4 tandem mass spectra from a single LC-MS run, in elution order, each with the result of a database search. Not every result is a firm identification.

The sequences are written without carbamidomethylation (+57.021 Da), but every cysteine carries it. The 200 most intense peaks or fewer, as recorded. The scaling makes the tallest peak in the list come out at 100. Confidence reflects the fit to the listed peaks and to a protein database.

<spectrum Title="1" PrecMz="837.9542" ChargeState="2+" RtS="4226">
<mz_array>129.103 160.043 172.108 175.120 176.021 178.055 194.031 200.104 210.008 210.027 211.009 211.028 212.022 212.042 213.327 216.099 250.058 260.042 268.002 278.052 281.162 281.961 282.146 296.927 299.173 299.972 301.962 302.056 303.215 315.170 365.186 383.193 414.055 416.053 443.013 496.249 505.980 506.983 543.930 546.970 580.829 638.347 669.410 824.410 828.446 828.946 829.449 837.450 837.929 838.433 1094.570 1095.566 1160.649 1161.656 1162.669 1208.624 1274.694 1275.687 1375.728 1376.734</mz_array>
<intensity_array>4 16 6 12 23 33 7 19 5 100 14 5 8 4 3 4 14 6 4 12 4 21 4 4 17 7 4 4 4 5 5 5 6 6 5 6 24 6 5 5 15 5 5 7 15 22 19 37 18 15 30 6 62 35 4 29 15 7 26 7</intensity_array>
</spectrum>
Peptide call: QAVTNPENTVFAVKR as its M+1 isotope
Match probability: 90%
Ions assigned: a2 172.108, y1 175.120, b2 200.104, b3-H2O 281.162, b3-NH3 282.146, b3 299.173, y2 303.215, VTN internal 315.170, b4-NH3 383.193, b5-H2O 496.249, y10(2+) 580.829, precursor-H2O(2+) 828.446, precursor-NH3(2+) 828.946, precursor-NH3(2+) isotope 829.449, y10 1160.649, y10 isotope 1161.656, y10 2nd isotope 1162.669, y11 1274.694, y11 isotope 1275.687, y12 1375.728, y12 isotope 1376.734

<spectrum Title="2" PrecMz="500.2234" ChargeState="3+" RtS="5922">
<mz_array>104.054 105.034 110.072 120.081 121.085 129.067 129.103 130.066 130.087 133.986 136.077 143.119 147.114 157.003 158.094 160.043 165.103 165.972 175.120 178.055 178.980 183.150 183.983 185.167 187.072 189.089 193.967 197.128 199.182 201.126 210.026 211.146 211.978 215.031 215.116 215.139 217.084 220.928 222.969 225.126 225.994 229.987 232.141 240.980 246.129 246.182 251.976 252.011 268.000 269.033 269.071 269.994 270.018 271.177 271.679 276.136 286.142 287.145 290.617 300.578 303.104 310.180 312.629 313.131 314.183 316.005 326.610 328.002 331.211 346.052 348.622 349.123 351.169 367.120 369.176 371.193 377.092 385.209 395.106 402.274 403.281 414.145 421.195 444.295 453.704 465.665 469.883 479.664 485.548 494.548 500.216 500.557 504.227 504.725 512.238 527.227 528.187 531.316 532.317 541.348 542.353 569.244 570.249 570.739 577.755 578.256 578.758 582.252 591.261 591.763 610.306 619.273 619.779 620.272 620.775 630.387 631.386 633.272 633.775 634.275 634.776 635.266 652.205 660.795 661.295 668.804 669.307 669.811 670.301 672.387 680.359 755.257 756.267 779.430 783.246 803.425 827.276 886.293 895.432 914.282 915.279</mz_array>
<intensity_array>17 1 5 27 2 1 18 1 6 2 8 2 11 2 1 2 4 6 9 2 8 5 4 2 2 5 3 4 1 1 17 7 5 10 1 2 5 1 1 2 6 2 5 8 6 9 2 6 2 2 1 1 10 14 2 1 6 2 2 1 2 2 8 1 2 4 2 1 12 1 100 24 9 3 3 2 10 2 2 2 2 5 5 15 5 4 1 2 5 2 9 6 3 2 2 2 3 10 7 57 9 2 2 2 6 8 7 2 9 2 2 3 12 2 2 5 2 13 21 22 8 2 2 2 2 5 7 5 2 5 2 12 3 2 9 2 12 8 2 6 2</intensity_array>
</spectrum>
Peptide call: CIATPDMMPLVGR, carrying a calcium ion in place of two protons (+37.947 Da) at an undetermined site
Match probability: 90%
Ions assigned: imm. M 104.054, y1-NH3 158.094, y1 175.120, y2-NH3 215.116, y2 232.141, a2 246.129, y5(2+) 271.177, y5(2+) isotope 271.679, y3-NH3 314.183, y3 331.211, y4 444.295, precursor-NH3(3+) 494.548, y9(2+) 527.227, y5 541.348, y5 isotope 542.353, y10-NH3(2+) 569.244, y10(2+) 577.755, y10(2+) isotope 578.256, y10(2+) 2nd isotope 578.758, y6 672.387, y7 803.425, b7 827.276

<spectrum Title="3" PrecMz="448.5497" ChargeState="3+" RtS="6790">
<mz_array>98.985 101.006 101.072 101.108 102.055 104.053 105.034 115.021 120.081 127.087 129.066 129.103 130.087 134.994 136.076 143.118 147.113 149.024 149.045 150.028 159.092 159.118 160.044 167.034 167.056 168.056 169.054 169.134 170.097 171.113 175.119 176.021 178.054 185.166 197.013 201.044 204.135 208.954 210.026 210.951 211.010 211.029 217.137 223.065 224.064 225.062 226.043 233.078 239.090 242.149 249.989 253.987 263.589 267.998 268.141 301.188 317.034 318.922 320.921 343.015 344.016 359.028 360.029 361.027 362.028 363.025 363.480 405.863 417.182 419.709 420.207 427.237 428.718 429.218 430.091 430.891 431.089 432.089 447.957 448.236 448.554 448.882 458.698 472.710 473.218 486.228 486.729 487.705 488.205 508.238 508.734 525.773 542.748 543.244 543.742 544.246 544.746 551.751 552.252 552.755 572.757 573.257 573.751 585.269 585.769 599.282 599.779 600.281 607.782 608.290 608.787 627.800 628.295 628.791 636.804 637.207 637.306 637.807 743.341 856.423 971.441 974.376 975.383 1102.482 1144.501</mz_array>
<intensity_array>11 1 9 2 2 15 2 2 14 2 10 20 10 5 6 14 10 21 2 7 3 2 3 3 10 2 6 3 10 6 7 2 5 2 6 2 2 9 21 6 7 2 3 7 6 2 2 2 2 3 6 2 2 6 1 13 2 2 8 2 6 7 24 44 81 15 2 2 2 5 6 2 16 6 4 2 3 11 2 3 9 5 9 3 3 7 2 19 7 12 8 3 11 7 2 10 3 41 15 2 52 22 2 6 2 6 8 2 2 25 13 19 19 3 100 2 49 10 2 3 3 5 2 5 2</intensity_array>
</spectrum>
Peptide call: none found

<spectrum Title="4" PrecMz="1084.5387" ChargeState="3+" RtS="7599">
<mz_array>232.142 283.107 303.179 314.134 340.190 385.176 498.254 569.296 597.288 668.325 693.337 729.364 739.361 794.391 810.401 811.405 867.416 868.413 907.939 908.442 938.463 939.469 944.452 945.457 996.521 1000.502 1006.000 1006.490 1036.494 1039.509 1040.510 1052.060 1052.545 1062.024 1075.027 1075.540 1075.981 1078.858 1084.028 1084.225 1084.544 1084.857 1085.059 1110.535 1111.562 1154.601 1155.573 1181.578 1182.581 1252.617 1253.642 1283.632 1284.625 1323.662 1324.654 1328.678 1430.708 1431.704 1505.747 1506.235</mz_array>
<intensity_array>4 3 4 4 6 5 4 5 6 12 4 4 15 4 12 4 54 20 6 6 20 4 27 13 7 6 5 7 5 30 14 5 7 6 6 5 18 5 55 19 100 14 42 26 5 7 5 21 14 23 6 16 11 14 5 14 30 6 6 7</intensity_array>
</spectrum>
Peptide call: TLRDGDASQPIEFPSEAIAAAATAGAAAMYAGR as its M+1 isotope
Match probability: 90%
Ions assigned: y2 232.142, y3 303.179, PIE internal 340.190, PSEA internal 385.176, b11-NH3(2+) 569.296, y5 597.288, y6 668.325, b7 729.364, y7 739.361, y8 810.401, y8 isotope 811.405, y9 867.416, y9 isotope 868.413, b17(2+) 907.939, b17(2+) isotope 908.442, y10 938.463, y10 isotope 939.469, b9 944.452, b9 isotope 945.457, y11 1039.509, y11 isotope 1040.510, b21-H2O(2+) 1062.024, y12 1110.535, b11 1154.601, y13 1181.578, y13 isotope 1182.581, y14 1252.617, b12 1283.632, b12 isotope 1284.625, y15 1323.662, y15 isotope 1324.654, b13 1430.708, b13 isotope 1431.704

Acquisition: The protease here was trypsin. The measurements were made on Q Exactive.